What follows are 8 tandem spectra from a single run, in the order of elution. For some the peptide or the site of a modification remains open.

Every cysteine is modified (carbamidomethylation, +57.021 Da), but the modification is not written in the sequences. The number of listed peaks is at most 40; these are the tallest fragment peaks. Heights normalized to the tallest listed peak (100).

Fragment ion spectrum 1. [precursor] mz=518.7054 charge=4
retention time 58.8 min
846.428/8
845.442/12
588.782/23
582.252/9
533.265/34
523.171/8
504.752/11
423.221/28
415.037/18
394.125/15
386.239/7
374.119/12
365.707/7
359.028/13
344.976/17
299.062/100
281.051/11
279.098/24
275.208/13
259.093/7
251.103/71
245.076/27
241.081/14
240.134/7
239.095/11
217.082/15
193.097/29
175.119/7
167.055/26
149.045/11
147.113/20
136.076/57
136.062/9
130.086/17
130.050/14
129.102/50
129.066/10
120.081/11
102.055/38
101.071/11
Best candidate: DYDEEEQGYDS[Phospho]EKEKK
ID confidence: very high, 99%
Could also be: nothing close
Fragment assignments: 251.103 is a2 | 136.076 is immonium Y | 129.102 is y1-H2O | 102.055 is immonium E | 533.265 is y9-H3PO4²⁺ | 423.221 is y7-H3PO4²⁺ | 279.098 is b2 | 147.113 is y1 | 130.086 is y1-NH3 | 394.125 is b3 | 275.208 is y2 | 845.442 is y7-H3PO4 | 374.119 is DEE internal | 504.752 is y8-H3PO4²⁺ | 101.071 is immonium Q | 582.252 is y9²⁺ | 523.171 is b4 | 365.707 is y6-H3PO4²⁺ | 386.239 is y3-H2O

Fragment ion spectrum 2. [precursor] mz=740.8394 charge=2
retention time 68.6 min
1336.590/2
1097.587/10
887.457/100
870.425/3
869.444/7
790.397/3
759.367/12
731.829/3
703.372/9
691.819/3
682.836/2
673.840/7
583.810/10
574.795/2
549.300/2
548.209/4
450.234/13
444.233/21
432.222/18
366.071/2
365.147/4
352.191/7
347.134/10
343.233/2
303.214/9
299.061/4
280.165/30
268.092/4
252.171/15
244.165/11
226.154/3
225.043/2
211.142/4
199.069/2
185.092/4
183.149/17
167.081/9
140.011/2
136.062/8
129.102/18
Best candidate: ESS[Phospho]PIPSPTSDRK
ID confidence: high, 95%
Could also be: nothing close
Fragment assignments: 887.457 is y8 | 444.233 is y8²⁺ | 129.102 is y1-H2O | 183.149 is PI-CO internal | 583.810 is y11-H3PO4²⁺ | 1097.587 is y10 | 703.372 is y6 | 167.081 is PS-H2O internal | 303.214 is y2 | 869.444 is y8-H2O | 352.191 is y6²⁺ | 185.092 is PS internal | 211.142 is PI internal | 790.397 is y7 | 870.425 is y8-NH3 | 731.829 is precursor-H2O²⁺ | 549.300 is y10²⁺ | 199.069 is b2-H2O | 366.071 is b3-H2O

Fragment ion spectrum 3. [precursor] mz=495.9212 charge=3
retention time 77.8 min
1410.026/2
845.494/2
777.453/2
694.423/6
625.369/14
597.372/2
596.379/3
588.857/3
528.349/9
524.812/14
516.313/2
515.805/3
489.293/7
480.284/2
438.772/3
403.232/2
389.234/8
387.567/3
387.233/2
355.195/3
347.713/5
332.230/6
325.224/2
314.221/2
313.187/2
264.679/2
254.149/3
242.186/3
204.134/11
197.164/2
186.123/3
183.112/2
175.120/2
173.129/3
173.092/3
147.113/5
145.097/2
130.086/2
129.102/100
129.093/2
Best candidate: LKATVT[Phospho]PS[Phospho]PVKGK
ID confidence: high, 85%
Could also be: LKAT[Phospho]VTPS[Phospho]PVKGK (very low, 15%)
Fragment assignments, taking the likeliest candidate: 129.102 is y1-H2O | 204.134 is y2 | 528.349 is y5 | 694.423 is y7-H3PO4 | 332.230 is y3 | 147.113 is y1 | 347.713 is y7-H3PO4²⁺ | 242.186 is b2 | 186.123 is y2-H2O | 596.379 is b6-H3PO4 | 264.679 is y5²⁺ | 597.372 is y6-H3PO4 | 314.221 is y3-H2O | 130.086 is y1-NH3 | 325.224 is PVK internal

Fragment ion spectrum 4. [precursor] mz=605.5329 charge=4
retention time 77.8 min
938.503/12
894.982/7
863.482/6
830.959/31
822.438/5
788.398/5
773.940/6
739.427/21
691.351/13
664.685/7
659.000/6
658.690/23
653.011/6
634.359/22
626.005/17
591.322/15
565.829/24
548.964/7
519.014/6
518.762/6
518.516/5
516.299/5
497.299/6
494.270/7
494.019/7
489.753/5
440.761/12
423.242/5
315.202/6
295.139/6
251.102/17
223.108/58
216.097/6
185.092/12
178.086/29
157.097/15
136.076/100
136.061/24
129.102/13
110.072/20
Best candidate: YSPSQNS[Phospho]PIHHIPSRRS[Phospho]PAK
ID confidence: low, 55%
Could also be: YSPSQNS[Phospho]PIHHIPS[Phospho]RRSPAK (very low, 15%); YSPS[Phospho]QNSPIHHIPSRRS[Phospho]PAK (very low, 10%); another sequence or form (very low, 20%)
Fragment assignments, taking the likeliest candidate: 136.076 is immonium Y | 223.108 is a2 | 565.829 is y10-H3PO4²⁺ | 634.359 is y11-H3PO4²⁺ | 739.427 is y13-H3PO4²⁺ | 110.072 is immonium H | 251.102 is b2 | 157.097 is SP-CO internal | 129.102 is y1-H2O | 185.092 is SP internal | 440.761 is y8-H3PO4²⁺ | 315.202 is y3 | 216.097 is SQ internal | 497.299 is y9-H3PO4²⁺ | 489.753 is y8²⁺

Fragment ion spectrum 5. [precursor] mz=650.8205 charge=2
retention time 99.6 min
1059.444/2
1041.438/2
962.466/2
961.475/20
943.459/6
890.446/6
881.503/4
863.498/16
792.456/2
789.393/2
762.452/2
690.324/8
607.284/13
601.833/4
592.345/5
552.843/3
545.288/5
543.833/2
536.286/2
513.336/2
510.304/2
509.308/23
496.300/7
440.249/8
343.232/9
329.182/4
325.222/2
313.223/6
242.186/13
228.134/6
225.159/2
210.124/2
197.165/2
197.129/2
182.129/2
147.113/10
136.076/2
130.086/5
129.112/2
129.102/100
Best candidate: LKATVT[Phospho]PS[Phospho]PVK
ID confidence: very high, 99%
Could also be: nothing close
Fragment assignments: 129.102 is y1-H2O | 509.308 is y5-H3PO4 | 961.475 is y9-H3PO4 | 242.186 is b2 | 607.284 is y5 | 147.113 is y1 | 343.232 is y3 | 690.324 is y6-H3PO4 | 890.446 is y8-H3PO4 | 313.223 is b3 | 545.288 is y10-H3PO4²⁺ | 130.086 is y1-NH3 | 601.833 is precursor-H3PO4²⁺ | 1059.444 is y9 | 789.393 is y7-H3PO4 | 1041.438 is y9-H2O | 225.159 is b2-NH3 | 325.222 is y3-H2O | 197.129 is PV internal | 513.336 is b5

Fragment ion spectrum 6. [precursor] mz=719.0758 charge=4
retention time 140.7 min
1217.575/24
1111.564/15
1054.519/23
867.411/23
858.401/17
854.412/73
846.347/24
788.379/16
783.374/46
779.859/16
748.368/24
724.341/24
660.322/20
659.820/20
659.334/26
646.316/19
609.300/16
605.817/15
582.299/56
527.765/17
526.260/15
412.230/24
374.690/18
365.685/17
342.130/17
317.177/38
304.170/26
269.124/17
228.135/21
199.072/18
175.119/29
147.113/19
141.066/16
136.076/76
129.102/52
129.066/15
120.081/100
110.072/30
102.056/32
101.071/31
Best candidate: RAPSTS[Phospho]PSFEGTQETYTVAHEENVR
ID confidence: moderate, 75%
Could also be: RAPST[Phospho]SPSFEGTQETYTVAHEENVR (very low, 15%)
Fragment assignments, taking the likeliest candidate: 120.081 is immonium F | 136.076 is immonium Y | 854.412 is y7 | 582.299 is b6-H3PO4 | 783.374 is y6 | 102.056 is immonium E | 101.071 is immonium Q | 110.072 is immonium H | 175.119 is y1 | 412.230 is b4 | 724.341 is y12²⁺ | 1217.575 is y10 | 846.347 is b8-H2O | 867.411 is y15²⁺ | 1054.519 is y9 | 660.322 is y11²⁺ 13C | 659.820 is y11²⁺ | 646.316 is y5 | 527.765 is y9²⁺ | 858.401 is y15-H2O²⁺ | 779.859 is b15-H3PO4²⁺ | 609.300 is y10²⁺ | 788.379 is y13²⁺

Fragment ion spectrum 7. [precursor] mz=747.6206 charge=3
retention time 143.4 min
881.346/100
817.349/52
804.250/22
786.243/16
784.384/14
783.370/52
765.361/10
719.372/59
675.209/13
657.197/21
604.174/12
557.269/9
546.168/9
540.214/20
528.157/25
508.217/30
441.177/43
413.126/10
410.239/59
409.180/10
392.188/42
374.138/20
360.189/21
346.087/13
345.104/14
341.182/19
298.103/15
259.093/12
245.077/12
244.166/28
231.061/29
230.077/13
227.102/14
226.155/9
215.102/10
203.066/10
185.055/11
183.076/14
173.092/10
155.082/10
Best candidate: EADDDEEVDDNIPEM[Oxidation]PS[Phospho]PK
ID confidence: high, 90%
Could also be: nothing close
Fragment assignments: 881.346 is y7 | 410.239 is y4-H3PO4 | 817.349 is y7-CH4SO | 783.370 is y7-H3PO4 | 441.177 is y7²⁺ | 392.188 is y7-H3PO4²⁺ | 508.217 is y4 | 231.061 is DD internal | 244.166 is y2 | 528.157 is b5-H2O | 804.250 is b7 | 657.197 is b6-H2O | 374.138 is PEM[Oxidation] internal | 786.243 is b7-H2O | 298.103 is b3-H2O | 345.104 is DDN internal | 227.102 is PE internal | 183.076 is b2-H2O | 230.077 is DN internal | 346.087 is DDD internal | 675.209 is b6 | 259.093 is EE internal | 245.077 is DE internal | 413.126 is b4-H2O | 409.180 is y7-CH4SO²⁺ | 203.066 is DD-CO internal | 215.102 is VD internal | 173.092 is a2 | 226.155 is y2-H2O | 546.168 is b5 | 557.269 is y5-H3PO4

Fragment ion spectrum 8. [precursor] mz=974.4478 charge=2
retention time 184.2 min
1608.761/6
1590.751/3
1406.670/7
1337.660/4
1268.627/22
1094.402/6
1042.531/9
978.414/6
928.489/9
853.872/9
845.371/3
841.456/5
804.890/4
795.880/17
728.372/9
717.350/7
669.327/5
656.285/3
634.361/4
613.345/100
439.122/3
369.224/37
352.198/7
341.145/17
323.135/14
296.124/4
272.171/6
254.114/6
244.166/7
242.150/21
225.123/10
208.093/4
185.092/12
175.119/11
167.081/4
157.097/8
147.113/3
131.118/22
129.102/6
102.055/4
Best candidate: LQPSSS[Phospho]PENSLDPFPPR
ID confidence: very high, 98%
Could also be: nothing close
Fragment assignments: 613.345 is y5 | 369.224 is y3 | 1268.627 is y11 | 242.150 is b2 | 341.145 is PEN internal | 323.135 is PEN-H2O internal | 185.092 is PS internal | 175.119 is y1 | 225.123 is b2-NH3 | 728.372 is y6 | 853.872 is y15²⁺ | 928.489 is y8 | 1042.531 is y9 | 157.097 is PS-CO internal | 352.198 is y3-NH3 | 272.171 is y2 | 1608.761 is y15-H3PO4 | 669.327 is y12-H3PO4²⁺ | 841.456 is y7 | 167.081 is PS-H2O internal | 804.890 is y15-H3PO4²⁺ | 102.055 is immonium E | 656.285 is PENSLD internal | 439.122 is PSSS[Phospho] internal

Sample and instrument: The sample originates from Homo sapiens. Recorded for this sample: health: multiple myeloma; strain: AMO-1; extract: phosphopeptide enrichment (Fe3+-IMAC). Protease: trypsin. Instrument used: Q Exactive Plus. Fragmentation used: HCD.